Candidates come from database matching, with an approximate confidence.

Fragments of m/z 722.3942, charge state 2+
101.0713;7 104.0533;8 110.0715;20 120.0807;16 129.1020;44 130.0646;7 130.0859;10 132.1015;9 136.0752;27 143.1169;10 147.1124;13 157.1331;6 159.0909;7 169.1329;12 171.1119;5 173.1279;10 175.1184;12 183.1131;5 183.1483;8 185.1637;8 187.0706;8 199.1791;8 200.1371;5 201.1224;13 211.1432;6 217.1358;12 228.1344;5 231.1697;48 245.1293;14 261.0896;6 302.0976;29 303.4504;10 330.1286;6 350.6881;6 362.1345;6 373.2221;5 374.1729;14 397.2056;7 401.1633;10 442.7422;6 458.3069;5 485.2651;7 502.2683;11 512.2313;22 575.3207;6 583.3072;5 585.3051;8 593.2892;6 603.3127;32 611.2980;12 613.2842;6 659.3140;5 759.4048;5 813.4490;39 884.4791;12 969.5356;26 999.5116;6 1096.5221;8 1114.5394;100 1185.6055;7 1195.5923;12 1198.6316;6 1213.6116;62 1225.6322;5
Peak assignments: 132.1015 y1 +L; 231.1697 y2 +V; 373.2221 b3 +KIM; 502.2683 b4 +E; 603.3127 b5 +T; 350.6881 b6²⁺ +P; 813.4490 b7 +I; 884.4791 b8 +A; 442.7422 b8²⁺; 999.5116 b9 +D; 1114.5394 b10 +D; 1213.6116 b11 +V; 585.3051 b5-H2O; 1096.5221 b10-H2O; 1195.5923 b11-H2O; 575.3207 a5; 1185.6055 a11; 183.1483 internal PI-CO; 187.0706 internal AD; 211.1432 internal PI; 217.1358 internal IM-CO; 245.1293 internal IM; 261.0896 internal ME; 302.0976 internal ADD; 330.1286 internal DDV; 362.1345 internal MET; 374.1729 internal IME; 397.2056 internal PIAD; 401.1633 internal ADDV; 512.2313 internal PIADD; 611.2980 internal PIADDV; 104.0533 imm. M
Proposed sequence: KIMETPIADDVVL - very strong, 99%
Precursor mass error: +3.3 ppm
Share of listed intensity explained: 62%
Observed mass: 1442.774 Da
Residues the ladder does not order: K1-M3

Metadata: The biological source of the sample is Bacillus atrophaeus ATCC 9372. Experimental condition: strain: ATCC 9372; material: spores; extract: SDS-PAGE single band, trypsin digest. Proteins were cut into peptides with trypsin. Acquired on Q Exactive HF.